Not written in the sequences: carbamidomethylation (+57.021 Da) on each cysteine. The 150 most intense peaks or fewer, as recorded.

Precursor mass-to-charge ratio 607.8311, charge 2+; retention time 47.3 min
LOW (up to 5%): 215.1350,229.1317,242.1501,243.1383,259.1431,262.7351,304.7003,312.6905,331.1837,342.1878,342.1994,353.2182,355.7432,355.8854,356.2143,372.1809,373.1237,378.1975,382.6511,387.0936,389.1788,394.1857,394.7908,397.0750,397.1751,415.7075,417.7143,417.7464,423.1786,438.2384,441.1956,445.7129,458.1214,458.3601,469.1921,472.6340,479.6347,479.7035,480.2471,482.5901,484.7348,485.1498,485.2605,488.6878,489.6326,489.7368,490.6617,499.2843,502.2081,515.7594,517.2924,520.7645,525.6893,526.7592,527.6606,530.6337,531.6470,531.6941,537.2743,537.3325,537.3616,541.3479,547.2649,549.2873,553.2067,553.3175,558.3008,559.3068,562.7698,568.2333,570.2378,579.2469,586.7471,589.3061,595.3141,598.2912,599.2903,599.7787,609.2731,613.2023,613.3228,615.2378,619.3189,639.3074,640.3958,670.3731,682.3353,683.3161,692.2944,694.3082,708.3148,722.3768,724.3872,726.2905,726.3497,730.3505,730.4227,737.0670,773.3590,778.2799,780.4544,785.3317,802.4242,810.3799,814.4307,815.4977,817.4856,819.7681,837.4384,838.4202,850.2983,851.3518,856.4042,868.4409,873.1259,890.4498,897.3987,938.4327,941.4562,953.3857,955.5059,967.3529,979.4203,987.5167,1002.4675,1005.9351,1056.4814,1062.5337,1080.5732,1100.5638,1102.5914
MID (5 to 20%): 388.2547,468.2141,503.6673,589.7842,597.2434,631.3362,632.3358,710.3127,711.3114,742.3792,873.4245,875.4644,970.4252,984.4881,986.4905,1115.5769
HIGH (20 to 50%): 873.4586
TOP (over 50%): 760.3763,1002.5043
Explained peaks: 242.1501 [internal LQ], 342.1994 [b3], 356.2143 [internal LEL], 372.1809 [y6-NH3 2+], 388.2547 [y3], 499.2843 [y4-H2O], 517.2924 [y4], 549.2873 [y9-H2O 2+], 558.3008 [y9 2+], 613.3228 [y5-H2O], 631.3362 [y5], 632.3358 [y5 isotope], 760.3763 [y6], 810.3799 [b7-NH3], 873.4586 [y7], 984.4881 [y8-H2O], 1002.5043 [y8], 1115.5769 [y9]
Putative peptide: VLELENELQK (firm, 99%)
PTMs: none; Error: -6.4 ppm; Intensity explained: 41%; Protein's organism: Bos taurus; Order not shown by the fragments: L8-K10

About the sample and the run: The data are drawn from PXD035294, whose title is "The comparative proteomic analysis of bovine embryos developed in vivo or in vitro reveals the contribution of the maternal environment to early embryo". This one is from Bos taurus. For digestion, trypsin was used. Source instrument: timsTOF.